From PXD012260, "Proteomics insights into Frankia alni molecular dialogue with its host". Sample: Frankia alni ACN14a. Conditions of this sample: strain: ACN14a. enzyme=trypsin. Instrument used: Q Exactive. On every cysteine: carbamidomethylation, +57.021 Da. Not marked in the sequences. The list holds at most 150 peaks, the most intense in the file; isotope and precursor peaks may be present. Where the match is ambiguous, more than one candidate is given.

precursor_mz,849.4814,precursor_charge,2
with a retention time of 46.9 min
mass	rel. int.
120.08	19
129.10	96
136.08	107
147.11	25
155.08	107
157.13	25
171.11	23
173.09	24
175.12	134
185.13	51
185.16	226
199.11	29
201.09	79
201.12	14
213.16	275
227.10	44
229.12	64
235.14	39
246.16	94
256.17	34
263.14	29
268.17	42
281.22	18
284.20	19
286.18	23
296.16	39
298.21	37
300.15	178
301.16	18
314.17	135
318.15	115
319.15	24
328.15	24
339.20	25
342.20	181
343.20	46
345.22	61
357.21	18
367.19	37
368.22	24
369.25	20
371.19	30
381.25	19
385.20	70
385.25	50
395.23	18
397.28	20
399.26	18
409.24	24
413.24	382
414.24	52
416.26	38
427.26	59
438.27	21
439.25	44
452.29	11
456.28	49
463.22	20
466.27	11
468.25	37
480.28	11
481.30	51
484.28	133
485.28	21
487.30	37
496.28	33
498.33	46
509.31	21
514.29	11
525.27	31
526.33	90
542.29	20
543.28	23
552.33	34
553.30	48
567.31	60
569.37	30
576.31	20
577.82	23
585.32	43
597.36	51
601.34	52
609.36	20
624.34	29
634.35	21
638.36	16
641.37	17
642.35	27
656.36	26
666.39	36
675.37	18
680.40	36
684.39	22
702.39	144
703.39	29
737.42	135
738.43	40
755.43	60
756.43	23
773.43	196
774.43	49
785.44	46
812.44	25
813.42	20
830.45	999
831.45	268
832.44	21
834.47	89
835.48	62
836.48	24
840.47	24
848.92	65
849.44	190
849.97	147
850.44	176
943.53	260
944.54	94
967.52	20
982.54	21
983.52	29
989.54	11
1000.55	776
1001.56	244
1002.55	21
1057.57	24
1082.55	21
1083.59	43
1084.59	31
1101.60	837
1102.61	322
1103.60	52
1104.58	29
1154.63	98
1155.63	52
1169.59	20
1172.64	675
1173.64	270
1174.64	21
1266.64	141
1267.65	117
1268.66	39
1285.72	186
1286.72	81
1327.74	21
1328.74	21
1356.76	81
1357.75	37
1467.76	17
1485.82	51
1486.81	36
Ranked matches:
- IVEALATGIGATNAAVAR: very high, 99%
Calculated monoisotopic mass: 1696.9472 Da | Mass error: +0.6 ppm | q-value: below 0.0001 | Protein match: 3-oxoacyl-[acyl-carrier-protein] synthase III acetylCoA ACP transacylase (fabH, Q0RE13) | Location: 239-256 | Order not shown by the fragments: I1-V2
Assigned peaks: internal-AT-H2O (155.08), internal-AL-CO (157.13), internal-GI (171.11), internal-AT (173.09), y(1) (175.12), internal-AL (185.13), a(2) (185.16), internal-EA (201.09), b(2) (213.16), internal-VE (229.12), y(2) (246.16), internal-ALA (256.17), internal-LAT-H2O (268.17), internal-LAT (286.18), internal-EAL-H2O (296.16), internal-VEA (300.15), internal-VEA M+1 (301.16), internal-EAL (314.17), b(3) (342.20), y(3) (345.22), internal-ALAT (357.21), a(4) (385.25), b(4)-H2O (395.23), b(4) (413.24), b(4) M+1 (414.24), y(4) (416.26), y(5) (487.30), a(5) (498.33), b(5) (526.33), a(6) (569.37), y(13)-H2O(2+) (577.82), b(6) (597.36), y(6) (601.34), b(7)-H2O (680.40), y(7) (702.39), y(7) M+1 (703.39), b(8)-H2O (737.42), b(8)-H2O M+1 (738.43), b(8) (755.43), y(8) (773.43), y(8) M+1 (774.43), y(9)-H2O (812.44), y(9)-NH3 (813.42), y(9) (830.45), y(9) M+1 (831.45), y(10) (943.53), y(10) M+1 (944.54), y(11)-H2O (982.54), y(11) (1000.55), y(11) M+1 (1001.56), y(11) M+2 (1002.55), y(12)-H2O (1083.59), y(12)-H2O M+1 (1084.59), y(12) (1101.60), y(12) M+1 (1102.61), y(12) M+2 (1103.60), y(13)-H2O (1154.63), y(13)-H2O M+1 (1155.63), y(13) (1172.64), y(13) M+1 (1173.64), y(13) M+2 (1174.64), y(14) (1285.72), y(14) M+1 (1286.72), y(15) (1356.76)